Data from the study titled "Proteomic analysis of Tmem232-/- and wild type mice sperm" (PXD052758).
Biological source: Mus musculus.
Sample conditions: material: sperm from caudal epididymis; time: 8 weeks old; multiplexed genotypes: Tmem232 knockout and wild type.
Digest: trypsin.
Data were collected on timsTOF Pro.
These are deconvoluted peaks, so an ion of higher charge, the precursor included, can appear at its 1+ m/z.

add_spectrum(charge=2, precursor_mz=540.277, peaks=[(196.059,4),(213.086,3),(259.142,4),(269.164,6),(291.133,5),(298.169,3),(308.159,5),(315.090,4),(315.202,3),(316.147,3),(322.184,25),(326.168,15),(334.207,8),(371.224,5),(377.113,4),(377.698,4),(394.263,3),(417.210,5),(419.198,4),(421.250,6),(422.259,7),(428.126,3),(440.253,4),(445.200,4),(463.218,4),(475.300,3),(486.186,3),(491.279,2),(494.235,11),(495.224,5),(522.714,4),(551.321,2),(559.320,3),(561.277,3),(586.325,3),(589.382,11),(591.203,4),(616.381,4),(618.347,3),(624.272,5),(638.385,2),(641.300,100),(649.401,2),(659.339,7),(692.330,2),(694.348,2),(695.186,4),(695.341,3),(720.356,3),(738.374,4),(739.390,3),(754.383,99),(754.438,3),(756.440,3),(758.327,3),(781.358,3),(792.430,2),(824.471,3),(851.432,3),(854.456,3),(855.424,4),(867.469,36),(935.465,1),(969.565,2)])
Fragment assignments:
mz,ion
213.086,b2
308.159,b3-H2O
322.184,y2
326.168,b3
377.698,y6 2+
419.198,y3-H2O
421.250,b4-H2O
494.235,y4
586.325,b5
624.272,y5-NH3
641.300,y5
754.383,y6
867.469,y7
Best candidate: DPILFGDFR
Probability correct: 99%
Mods: none | Explained intensity: 63% | Backbone bonds with an ion: 5 of 8 | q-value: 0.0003 | Protein: Dynein, axonemal, heavy chain 10 (Dnah10, D3YYQ8) | Organism: Mus musculus | Observed mass: 1078.539 Da